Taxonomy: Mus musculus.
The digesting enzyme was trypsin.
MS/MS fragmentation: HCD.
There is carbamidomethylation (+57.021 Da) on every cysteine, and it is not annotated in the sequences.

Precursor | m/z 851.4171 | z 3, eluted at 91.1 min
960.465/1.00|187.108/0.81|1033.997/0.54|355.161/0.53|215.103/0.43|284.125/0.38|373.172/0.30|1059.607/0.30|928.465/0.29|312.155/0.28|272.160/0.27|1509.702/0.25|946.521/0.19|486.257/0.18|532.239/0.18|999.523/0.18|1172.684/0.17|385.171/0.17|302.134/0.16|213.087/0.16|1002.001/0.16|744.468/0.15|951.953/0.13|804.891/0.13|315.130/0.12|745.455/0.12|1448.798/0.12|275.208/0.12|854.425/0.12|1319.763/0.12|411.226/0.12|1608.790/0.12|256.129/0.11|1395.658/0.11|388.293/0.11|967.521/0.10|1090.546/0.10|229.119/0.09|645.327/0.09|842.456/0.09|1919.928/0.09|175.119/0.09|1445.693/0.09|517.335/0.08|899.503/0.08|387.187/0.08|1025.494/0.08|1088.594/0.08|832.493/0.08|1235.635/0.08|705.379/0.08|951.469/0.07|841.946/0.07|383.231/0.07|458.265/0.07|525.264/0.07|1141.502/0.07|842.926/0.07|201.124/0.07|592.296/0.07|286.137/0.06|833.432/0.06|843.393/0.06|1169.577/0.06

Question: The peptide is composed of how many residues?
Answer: 22 residues.

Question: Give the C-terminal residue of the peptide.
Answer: Lysine, i.e. K.

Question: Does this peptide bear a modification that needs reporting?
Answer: Yes. Modification(s): oxidation on M13.

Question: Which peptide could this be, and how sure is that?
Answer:
* DVSALFPDVVNCM(ox)QTDNLELKK, probability 99%

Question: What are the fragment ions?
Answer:
  187.11 a2
  213.09 int. PD
  215.10 b2
  272.16 int. SAL
  275.21 y2
  284.13 b3-H2O
  302.13 b3
  312.16 int. PDV
  355.16 b4-H2O
  373.17 b4
  388.29 y3
  411.23 int. PDVV
  458.27 a5
  486.26 b5
  517.34 y4
  525.26 int. PDVVN
  744.47 y6
  804.89 y13^2
  842.46 y7-NH3
  854.43 y14^2
  928.47 y16-CH4SO^2
  951.47 y16-H2O^2
  951.95 y16-NH3^2
  960.47 y16^2
  1002.00 y17-CH4SO^2
  1025.49 y17-NH3^2
  1034.00 y17^2
  1088.59 y9
  1090.55 y18^2
  1169.58 y20^2
  1235.64 y10
  1395.66 y11
  1509.70 y12
  1608.79 y13
  1919.93 y16

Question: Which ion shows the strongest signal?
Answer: The m/z 960.465 peak is y16^2, meaning the last 16 residues (PDVVNCMQTDNLELKK), charge 2+.

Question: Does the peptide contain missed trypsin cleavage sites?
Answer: 1, located after K21.